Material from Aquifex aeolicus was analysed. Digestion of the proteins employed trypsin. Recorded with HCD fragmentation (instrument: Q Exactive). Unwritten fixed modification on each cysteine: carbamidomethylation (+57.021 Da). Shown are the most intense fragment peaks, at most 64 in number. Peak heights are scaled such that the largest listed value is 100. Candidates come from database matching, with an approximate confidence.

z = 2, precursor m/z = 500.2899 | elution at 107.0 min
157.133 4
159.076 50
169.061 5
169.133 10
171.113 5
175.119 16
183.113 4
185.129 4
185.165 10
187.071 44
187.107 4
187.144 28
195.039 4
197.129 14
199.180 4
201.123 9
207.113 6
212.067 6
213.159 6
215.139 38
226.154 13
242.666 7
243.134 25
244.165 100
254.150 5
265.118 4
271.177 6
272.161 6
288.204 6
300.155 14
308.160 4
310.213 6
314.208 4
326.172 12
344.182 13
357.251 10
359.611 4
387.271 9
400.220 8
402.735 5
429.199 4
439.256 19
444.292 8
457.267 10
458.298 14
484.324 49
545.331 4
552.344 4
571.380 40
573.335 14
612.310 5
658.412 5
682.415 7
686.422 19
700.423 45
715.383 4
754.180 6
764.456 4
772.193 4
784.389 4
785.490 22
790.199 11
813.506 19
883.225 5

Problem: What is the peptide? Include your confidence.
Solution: DALEITIPK
Estimated probability: 99%

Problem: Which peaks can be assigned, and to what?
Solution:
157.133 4 int. AL-CO
159.076 50 a2
169.061 5 b2-H2O
169.133 10 ?
171.113 5 ?
175.119 16 ?
183.113 4 ?
185.129 4 int. AL
185.165 10 ?
187.071 44 b2
187.107 4 ?
187.144 28 int. IT-CO
195.039 4 ?
197.129 14 int. IT-H2O
199.180 4 ?
201.123 9 ?
207.113 6 ?
212.067 6 ?
213.159 6 ?
215.139 38 int. IT
226.154 13 y2-H2O
242.666 7 ?
243.134 25 int. LE
244.165 100 y2
254.150 5 ?
265.118 4 ?
271.177 6 ?
272.161 6 a3
288.204 6 ?
300.155 14 b3
308.160 4 ?
310.213 6 ?
314.208 4 ?
326.172 12 int. EIT-H2O
344.182 13 int. EIT
357.251 10 y3
359.611 4 ?
387.271 9 ?
400.220 8 ?
402.735 5 ?
429.199 4 b4
439.256 19 ?
444.292 8 ?
457.267 10 int. LEIT
458.298 14 y4
484.324 49 ?
545.331 4 ?
552.344 4 ?
571.380 40 y5
573.335 14 ?
612.310 5 ?
658.412 5 ?
682.415 7 y6-H2O
686.422 19 ?
700.423 45 y6
715.383 4 ?
754.180 6 ?
764.456 4 ?
772.193 4 ?
784.389 4 ?
785.490 22 ?
790.199 11 ?
813.506 19 y7
883.225 5 ?

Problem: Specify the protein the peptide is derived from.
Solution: Hydrogenase large subunit (mbhL1, O66895), residues 79 to 87.

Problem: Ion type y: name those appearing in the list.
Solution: y2, y3, y4, y5, y6 and y7.

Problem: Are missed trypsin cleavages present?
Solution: It has none.

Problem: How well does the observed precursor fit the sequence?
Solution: The calculated m/z is 500.2897, so the error is +0.4 ppm.